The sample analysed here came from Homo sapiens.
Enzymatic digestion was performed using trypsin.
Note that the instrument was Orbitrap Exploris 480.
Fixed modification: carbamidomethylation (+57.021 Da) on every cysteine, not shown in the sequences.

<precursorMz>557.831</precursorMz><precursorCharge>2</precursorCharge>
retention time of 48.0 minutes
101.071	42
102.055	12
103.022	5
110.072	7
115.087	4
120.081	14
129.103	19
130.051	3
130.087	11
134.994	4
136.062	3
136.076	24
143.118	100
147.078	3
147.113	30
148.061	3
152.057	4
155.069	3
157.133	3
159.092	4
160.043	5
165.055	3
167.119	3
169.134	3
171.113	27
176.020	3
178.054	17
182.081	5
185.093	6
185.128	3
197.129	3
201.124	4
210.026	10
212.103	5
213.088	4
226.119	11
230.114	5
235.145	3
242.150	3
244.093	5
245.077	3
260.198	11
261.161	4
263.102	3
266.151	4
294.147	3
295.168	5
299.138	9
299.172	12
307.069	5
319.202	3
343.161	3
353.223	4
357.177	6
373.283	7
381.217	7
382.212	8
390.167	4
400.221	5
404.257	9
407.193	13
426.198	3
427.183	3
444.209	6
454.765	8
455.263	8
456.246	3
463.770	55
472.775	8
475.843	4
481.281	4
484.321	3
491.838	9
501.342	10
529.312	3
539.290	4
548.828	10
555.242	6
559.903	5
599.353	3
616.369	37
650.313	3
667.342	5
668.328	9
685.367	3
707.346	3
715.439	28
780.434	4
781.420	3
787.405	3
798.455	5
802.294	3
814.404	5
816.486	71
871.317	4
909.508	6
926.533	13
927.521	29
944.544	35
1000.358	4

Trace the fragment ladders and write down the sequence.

Precursor neutral mass is 1113.647 Da (m/z 557.831, charge state 2+).

Start at 19.018 (water plus a proton) and follow the y series from the C-terminus:
y1 147.113: +128.095 = K
y2 260.198: +113.085 = L/I
y3 373.283: +113.085 = L/I
y4 501.342: +128.059 = Q
y5 616.369: +115.027 = D
y6 715.439: +99.070 = V
y7 816.486: +101.047 = T
y8 944.544: +128.058 = Q
Whole peptide (MH+) minus the last y ion: 170.11 = possibly A + V, or G + L/I

From the N-terminus, the b series, with one proton (1.007) as its origin:
b2 171.113: +170.106 = possibly A + V, or G + L/I
b3 299.172: +128.059 = Q
b4 400.221: +101.049 = T

From these steps alone: <170.106>QTVDQLLK. I and L are not distinguished.

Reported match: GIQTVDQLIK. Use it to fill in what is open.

GI accounts for the 170.106 gap (calc. 170.106).
Calculated mass 1113.639 Da; observed 1113.647 Da.

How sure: 99%
Labelled peaks: [(143.118, "a2+"), (816.486, "y7+"), (463.770, "y8-H2O++"), (101.071, "imm(Q)"), (616.369, "y5+"), (944.544, "y8+"), (147.113, "y1+"), (927.521, "y8-NH3+"), (715.439, "y6+"), (171.113, "b2+"), (129.103, "y1-H2O+"), (926.533, "y8-H2O+"), (299.172, "b3+"), (260.198, "y2+"), (130.087, "y1-NH3+"), (548.828, "precursor-H2O++"), (501.342, "y4+"), (472.775, "y8++"), (382.212, "b4-H2O+"), (373.283, "y3+"), (357.177, "int DQL"), (444.209, "int QTVD"), (230.114, "int QT"), (212.103, "int QT-H2O"), (400.221, "b4+"), (244.093, "int DQ"), (201.124, "int TV"), (481.281, "b5-H2O+"), (242.150, "int IQ"), (456.246, "int VDQL"), (343.161, "int VDQ")]